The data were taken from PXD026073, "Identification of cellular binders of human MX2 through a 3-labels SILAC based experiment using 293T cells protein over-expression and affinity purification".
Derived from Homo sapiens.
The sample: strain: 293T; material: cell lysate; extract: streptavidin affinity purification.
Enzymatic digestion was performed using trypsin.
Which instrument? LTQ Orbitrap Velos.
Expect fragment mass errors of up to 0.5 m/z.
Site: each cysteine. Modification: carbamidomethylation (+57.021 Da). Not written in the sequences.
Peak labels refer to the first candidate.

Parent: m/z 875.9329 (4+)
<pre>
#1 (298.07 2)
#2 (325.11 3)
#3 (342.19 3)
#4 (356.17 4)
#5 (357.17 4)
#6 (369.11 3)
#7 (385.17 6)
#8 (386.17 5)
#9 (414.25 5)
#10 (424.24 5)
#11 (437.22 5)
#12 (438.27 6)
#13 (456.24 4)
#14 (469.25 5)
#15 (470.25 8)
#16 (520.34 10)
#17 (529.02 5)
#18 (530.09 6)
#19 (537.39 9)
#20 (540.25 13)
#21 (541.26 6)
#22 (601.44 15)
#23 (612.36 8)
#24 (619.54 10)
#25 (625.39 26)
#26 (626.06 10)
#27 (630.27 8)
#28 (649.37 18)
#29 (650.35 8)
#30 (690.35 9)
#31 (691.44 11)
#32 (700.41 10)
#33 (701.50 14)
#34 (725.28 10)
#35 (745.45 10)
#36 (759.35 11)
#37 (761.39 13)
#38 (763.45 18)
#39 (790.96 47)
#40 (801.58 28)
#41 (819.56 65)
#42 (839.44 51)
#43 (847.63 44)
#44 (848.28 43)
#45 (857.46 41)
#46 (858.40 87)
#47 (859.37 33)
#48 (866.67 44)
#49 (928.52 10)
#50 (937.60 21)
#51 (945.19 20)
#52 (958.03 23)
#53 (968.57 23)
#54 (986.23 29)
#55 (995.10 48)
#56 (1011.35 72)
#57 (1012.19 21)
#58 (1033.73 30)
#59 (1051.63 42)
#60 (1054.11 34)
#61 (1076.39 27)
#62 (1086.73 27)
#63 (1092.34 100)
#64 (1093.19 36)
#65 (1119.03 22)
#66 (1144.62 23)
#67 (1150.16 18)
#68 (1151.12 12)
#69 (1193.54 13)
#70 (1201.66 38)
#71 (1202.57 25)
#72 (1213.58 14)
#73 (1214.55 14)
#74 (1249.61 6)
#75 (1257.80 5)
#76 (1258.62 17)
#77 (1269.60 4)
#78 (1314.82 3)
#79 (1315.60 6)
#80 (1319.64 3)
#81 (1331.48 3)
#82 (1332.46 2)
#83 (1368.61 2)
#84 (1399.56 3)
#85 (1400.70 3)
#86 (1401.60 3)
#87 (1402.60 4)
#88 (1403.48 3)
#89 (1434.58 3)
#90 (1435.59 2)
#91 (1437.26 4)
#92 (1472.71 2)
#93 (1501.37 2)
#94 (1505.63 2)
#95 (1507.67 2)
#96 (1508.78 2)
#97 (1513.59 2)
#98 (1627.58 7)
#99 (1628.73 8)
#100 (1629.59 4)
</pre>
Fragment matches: none made
Sequence: no peptide assigned